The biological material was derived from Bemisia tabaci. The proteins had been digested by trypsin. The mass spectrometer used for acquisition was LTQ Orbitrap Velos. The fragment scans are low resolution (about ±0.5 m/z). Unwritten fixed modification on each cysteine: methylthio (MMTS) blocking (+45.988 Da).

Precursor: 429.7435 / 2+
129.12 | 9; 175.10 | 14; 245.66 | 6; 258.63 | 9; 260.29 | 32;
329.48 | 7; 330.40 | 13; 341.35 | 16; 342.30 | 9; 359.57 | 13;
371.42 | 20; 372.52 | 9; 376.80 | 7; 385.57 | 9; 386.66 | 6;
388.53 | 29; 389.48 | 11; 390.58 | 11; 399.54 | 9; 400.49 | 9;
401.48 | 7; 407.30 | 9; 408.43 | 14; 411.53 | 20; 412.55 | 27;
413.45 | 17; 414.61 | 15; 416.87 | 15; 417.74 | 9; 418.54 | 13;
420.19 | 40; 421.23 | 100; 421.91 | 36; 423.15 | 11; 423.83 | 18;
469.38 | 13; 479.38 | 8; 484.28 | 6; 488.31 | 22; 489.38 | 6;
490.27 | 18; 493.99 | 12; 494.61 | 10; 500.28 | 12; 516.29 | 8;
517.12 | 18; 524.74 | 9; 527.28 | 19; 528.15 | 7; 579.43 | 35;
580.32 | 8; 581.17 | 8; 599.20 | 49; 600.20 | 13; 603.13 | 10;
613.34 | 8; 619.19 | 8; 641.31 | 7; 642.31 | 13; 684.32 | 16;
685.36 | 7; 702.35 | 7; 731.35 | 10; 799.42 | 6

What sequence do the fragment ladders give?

The precursor at m/z 429.7435 with charge 2+ has a neutral mass of 857.472 Da.

y ladder (C-terminus first), start = water + proton (19.018):
y1 175.10: +156.08 = R
y ion 488.31: +313.21 = a gap that this step does not resolve
y ion 603.13: +114.82 = D
y ion 702.35: +99.22 = V
Step from the last y ion to MH+: 156.13 = R

b-ion series, N-terminus onward, starting at 1.007 (a proton):
b ion 500.28: +499.27 = a gap that this step does not resolve
b ion 613.34: +113.06 = L/I
b ion 684.32: +70.98 = A
Between the last b ion and the whole peptide (MH+ - H2O): 156.15 = R

Across the two ladders, b 500.28 to the complement of y 488.31: 129.10 = E

The spectrum is assigned to RVDEIAR, calculated mass 857.472 Da. The ladders do not distinguish L from I.

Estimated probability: 99%
Fragment annotation: 175.10 y1; 488.31 y4; 603.13 y5; 702.35 y6; 500.28 b4; 613.34 b5; 684.32 b6; 341.35 y3-H2O; 129.12 a1; 421.23 prec-H2O(2+); 489.38 y4 isotope